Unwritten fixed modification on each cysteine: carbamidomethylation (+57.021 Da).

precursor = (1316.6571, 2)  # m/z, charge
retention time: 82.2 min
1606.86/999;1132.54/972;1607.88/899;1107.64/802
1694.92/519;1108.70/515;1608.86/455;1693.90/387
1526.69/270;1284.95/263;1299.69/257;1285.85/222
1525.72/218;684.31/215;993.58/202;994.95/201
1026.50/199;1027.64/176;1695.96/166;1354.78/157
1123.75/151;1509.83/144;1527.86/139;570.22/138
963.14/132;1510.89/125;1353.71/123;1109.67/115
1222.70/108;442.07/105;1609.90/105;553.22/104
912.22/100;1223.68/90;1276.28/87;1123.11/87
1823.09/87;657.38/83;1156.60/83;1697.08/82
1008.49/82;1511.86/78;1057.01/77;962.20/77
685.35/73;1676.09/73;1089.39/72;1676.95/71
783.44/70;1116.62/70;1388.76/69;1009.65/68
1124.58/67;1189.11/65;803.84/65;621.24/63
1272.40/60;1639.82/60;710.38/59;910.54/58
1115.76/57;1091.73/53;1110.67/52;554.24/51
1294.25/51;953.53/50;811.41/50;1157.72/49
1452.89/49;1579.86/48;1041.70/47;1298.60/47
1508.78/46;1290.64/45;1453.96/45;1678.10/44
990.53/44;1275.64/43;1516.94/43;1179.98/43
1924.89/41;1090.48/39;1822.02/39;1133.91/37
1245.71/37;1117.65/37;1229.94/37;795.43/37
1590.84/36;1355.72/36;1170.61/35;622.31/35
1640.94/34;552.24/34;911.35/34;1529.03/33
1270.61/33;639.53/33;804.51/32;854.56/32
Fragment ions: no ion series assigned
Rank 1: no peptide assigned

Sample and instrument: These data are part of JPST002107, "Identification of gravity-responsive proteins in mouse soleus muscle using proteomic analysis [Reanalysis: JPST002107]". The sample was prepared from Mus musculus. Recorded for this sample: strain: C57BL/6J; material: soleus muscle; treatment: hindlimb unloading. Digested with trypsin. Measurements were performed with LTQ Orbitrap Elite as the instrument. Expect fragment mass errors of up to 0.5 m/z.